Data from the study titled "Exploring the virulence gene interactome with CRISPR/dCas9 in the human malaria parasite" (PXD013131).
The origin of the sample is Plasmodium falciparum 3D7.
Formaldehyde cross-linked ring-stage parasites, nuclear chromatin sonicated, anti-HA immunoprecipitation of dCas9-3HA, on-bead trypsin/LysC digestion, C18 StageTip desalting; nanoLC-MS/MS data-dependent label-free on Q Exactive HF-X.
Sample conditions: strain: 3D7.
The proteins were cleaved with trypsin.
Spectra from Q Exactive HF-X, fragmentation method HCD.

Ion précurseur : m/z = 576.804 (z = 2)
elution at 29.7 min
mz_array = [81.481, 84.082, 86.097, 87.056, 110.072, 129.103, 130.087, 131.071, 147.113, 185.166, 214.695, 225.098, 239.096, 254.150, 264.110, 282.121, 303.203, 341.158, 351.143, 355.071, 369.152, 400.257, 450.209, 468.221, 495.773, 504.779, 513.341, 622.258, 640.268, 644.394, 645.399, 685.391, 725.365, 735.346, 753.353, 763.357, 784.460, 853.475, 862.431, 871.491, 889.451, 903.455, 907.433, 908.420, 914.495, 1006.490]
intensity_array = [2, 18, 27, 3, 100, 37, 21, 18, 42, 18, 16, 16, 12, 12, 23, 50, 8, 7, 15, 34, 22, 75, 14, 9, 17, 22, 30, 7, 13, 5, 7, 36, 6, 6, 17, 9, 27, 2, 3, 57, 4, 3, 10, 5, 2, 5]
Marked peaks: 147.113 y1 +K; 303.203 y3 +GV; 400.257 y4 +P; 513.341 y5 +L; 685.391 y7 +GD; 784.460 y8 +V; 871.491 y9 +S; 504.779 y10++ +H; 282.121 b3 +SGH; 369.152 b4 +S; 468.221 b5 +V; 640.268 b7 +GD; 753.353 b8 +L; 907.433 b10 +PG; 1006.490 b11 +V; 129.103 y1-H2O; 130.087 y1-NH3; 853.475 y9-H2O; 495.773 y10-H2O++; 264.110 b3-H2O; 351.143 b4-H2O; 450.209 b5-H2O; 622.258 b7-H2O; 735.346 b8-H2O; 341.158 a4; 725.365 a8; 225.098 internal HS; 254.150 internal PGV; 84.082 imm K-NH3; 86.097 imm L/I; 110.072 imm H
Ranking:
1) SGHSVGDLPGVK: 99%
Modified residues: none; Calculated monoisotopic mass: 1151.5935 Da; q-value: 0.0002; Protein: 40S ribosomal protein S23, putative (PF3D7_0306900, O97248); Protein's organism: Plasmodium falciparum; Stretches of unproven order: S1-G2, G6-D7